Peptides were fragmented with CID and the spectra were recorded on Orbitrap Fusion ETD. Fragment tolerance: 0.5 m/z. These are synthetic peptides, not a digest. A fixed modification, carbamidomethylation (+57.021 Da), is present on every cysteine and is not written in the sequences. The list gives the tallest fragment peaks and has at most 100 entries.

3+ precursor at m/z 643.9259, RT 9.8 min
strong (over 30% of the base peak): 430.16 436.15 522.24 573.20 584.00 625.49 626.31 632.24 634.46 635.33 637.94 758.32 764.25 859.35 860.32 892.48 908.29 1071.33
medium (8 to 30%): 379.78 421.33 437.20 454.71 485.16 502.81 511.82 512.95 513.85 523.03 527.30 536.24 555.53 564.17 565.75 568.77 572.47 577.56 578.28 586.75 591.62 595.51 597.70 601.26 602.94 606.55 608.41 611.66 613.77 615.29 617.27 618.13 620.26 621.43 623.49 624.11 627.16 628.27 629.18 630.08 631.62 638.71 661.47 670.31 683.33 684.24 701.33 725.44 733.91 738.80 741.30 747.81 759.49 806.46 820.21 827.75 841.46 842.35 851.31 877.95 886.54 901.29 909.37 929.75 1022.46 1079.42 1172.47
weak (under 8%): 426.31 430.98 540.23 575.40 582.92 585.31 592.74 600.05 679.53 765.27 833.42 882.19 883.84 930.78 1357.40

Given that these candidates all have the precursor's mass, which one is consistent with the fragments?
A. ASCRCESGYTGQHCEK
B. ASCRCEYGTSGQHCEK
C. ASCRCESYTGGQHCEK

Answer: A, ASCRCESGYTGQHCEK. Matched b and y ions stand at 31 for A, 19 for B and 23 for C.

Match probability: 99%
Peak labels: 379.78 [y_6++]; 426.31 [b_7++]; 430.16 [y_7++]; 436.15 [y_3+]; 437.20 [y_3+ iso1]; 454.71 [b_8++]; 511.82 [y_8++]; 527.30 [b_9-H2O++]; 536.24 [b_9++]; 540.23 [y_9++]; 573.20 [y_4+]; 584.00 [y_10++]; 586.75 [b_10++]; 615.29 [b_11++]; 637.94 [precursor-H2O+++]; 679.53 [b_12++]; 684.24 [y_5-NH3+]; 701.33 [y_5+]; 741.30 [y_6-NH3+]; 747.81 [b_13++]; 758.32 [y_6+]; 759.49 [y_6+ iso1]; 764.25 [b_6+]; 765.27 [b_6+ iso1]; 806.46 [y_13++]; 827.75 [b_14++]; 833.42 [b_7-H2O+]; 842.35 [y_7-NH3+]; 851.31 [b_7+]; 859.35 [y_7+]; 860.32 [y_7+ iso1]; 886.54 [y_14++]; 892.48 [b_15++]; 908.29 [b_8+]; 909.37 [b_8+ iso1]; 929.75 [y_15++]; 1022.46 [y_8+]; 1071.33 [b_9+]; 1079.42 [y_9+]; 1172.47 [b_10+]; 1357.40 [b_12+]